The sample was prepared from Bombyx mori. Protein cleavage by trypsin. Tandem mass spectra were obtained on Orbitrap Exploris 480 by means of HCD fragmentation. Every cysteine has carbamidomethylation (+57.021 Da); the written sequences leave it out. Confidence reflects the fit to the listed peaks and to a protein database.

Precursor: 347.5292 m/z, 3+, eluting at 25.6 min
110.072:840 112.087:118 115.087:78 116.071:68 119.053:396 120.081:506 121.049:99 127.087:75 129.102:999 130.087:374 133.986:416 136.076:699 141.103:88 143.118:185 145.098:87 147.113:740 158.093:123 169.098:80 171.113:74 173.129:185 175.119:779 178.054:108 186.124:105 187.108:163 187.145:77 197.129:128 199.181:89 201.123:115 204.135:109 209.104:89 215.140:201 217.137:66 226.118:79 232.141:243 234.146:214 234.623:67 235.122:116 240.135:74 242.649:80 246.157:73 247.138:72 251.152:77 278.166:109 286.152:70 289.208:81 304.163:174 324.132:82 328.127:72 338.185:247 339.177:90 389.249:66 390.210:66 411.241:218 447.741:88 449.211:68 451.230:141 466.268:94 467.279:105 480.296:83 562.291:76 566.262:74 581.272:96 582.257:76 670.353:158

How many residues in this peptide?
9 residues in total.

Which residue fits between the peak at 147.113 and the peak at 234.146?
The interval measures 87.033 and matches serine (S), residue mass 87.032.

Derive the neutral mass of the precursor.
Using (m/z − 1.00728) × 3, the mass is 1039.566 Da.

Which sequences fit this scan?
KELDAHLSK
P(correct): 99%
Close rivals: none

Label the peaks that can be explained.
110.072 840 immonium H
112.087 118 ?
115.087 78 ?
116.071 68 ?
119.053 396 ?
120.081 506 ?
121.049 99 ?
127.087 75 ?
129.102 999 y1-H2O
130.087 374 y1-NH3
133.986 416 ?
136.076 699 ?
141.103 88 ?
143.118 185 ?
145.098 87 ?
147.113 740 y1
158.093 123 ?
169.098 80 ?
171.113 74 ?
173.129 185 ?
175.119 779 ?
178.054 108 ?
186.124 105 ?
187.108 163 ?
187.145 77 ?
197.129 128 ?
199.181 89 ?
201.123 115 ?
204.135 109 ?
209.104 89 ?
215.140 201 ?
217.137 66 ?
226.118 79 ?
232.141 243 ?
234.146 214 y2
234.623 67 b4-H2O++
235.122 116 b4-NH3++
240.135 74 b2-H2O
242.649 80 y4++
246.157 73 ?
247.138 72 ?
251.152 77 ?
278.166 109 y5++
286.152 70 ?
289.208 81 ?
304.163 174 ?
324.132 82 internal DAH
328.127 72 ?
338.185 247 internal HLS
339.177 90 ?
389.249 66 ?
390.210 66 ?
411.241 218 ?
447.741 88 b8++
449.211 68 ?
451.230 141 ?
466.268 94 ?
467.279 105 ?
480.296 83 ?
562.291 76 ?
566.262 74 ?
581.272 96 ?
582.257 76 ?
670.353 158 y6

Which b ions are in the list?
b8.

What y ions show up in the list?
y1, y2, y4, y5 and y6.